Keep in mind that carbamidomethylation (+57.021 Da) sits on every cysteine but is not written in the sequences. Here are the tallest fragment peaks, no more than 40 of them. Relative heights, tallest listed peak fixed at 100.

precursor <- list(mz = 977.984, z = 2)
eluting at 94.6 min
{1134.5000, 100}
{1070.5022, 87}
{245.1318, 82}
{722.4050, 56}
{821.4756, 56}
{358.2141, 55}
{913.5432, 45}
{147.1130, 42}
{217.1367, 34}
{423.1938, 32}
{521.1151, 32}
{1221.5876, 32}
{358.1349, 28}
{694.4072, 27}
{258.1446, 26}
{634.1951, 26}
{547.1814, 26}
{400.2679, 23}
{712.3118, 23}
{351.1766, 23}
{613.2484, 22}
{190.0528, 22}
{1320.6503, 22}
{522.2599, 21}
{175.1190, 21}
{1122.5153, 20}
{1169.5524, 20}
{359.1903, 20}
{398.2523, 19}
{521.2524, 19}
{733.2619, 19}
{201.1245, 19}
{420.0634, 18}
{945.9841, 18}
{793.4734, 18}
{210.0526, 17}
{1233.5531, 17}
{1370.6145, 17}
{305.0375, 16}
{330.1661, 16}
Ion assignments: 147.1130 y_1 | 423.1938 y_3 | 522.2599 y_4 | 1134.5000 y_9 | 1233.5531 y_10 | 1370.6145 y_11 | 245.1318 b_2 | 358.2141 b_3 | 722.4050 b_6 | 821.4756 b_7 | 258.1446 y_2-H2O | 359.1903 y_3-CH4SO | 1070.5022 y_9-CH4SO | 217.1367 a_2 | 694.4072 a_6 | 793.4734 a_7 | 945.9841 precursor-CH4SO++ | 351.1766 internal NHV | 613.2484 internal PEEQE | 712.3118 internal PEEQEV
Peptide: MLILNHVPEEQEVM(ox)EK, probability 99%
PTMs: oxidation on M14
Formula: C84H139N21O28S2
Share of listed intensity explained: 63%
Backbone bonds with an ion: 8 of 15
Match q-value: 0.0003
Protein: Saposin B-type domain-containing protein (spp-13, O17387)
Protein's organism: Caenorhabditis elegans
Observed mass: 1953.953 Da
Residues whose order the peaks leave open: M1-L2, L4-N5, P8-E12, M14-E15

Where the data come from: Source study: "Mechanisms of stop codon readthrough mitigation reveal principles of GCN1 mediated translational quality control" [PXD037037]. The study's record names Caenorhabditis elegans and Homo sapiens. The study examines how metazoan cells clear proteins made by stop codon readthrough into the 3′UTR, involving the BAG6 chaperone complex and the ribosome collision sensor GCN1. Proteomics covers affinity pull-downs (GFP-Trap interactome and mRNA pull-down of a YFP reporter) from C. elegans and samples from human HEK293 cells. Peptides were generated by digestion with trypsin. Measured on Q Exactive HF (HCD).